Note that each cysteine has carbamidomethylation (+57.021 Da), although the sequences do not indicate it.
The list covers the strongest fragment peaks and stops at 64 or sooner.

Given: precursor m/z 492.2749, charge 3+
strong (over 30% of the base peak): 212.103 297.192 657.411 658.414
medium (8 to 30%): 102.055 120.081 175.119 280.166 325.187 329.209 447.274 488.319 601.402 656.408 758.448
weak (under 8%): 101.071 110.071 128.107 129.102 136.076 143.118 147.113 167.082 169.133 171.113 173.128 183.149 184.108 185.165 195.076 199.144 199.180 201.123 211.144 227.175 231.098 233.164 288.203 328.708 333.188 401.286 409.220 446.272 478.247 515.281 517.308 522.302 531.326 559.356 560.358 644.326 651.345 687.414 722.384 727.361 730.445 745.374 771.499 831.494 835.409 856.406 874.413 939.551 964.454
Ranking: {"SKDIAETEISLLR": "confident"}
Error: -0.7 ppm
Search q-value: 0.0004
Order not shown by the fragments: S1-A5
Fragment matches: 175.119 is y(1) +R, 288.203 is y(2) +L, 401.286 is y(3) +L, 488.319 is y(4) +S, 601.402 is y(5) +I, 730.445 is y(6) +E, 831.494 is y(7) +T, 515.281 is b(5), 644.326 is b(6) +E, 745.374 is b(7) +T, 874.413 is b(8) +E, 727.361 is b(7)-H2O, 856.406 is b(8)-H2O, 102.055 is imm(E)

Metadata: organism=Nicotiana benthamiana. Sample details: material: leaf nuclear fractions and isolated Cajal bodies; extract: fluorescence-activated sorted nuclei and particles, crosslink reversed; method: label-free, Orbitrap Exploris 480, top20 HCD; pooled peak list. The enzyme used for digestion was trypsin. Charge deconvolution was applied to those fragments whose charge was readable.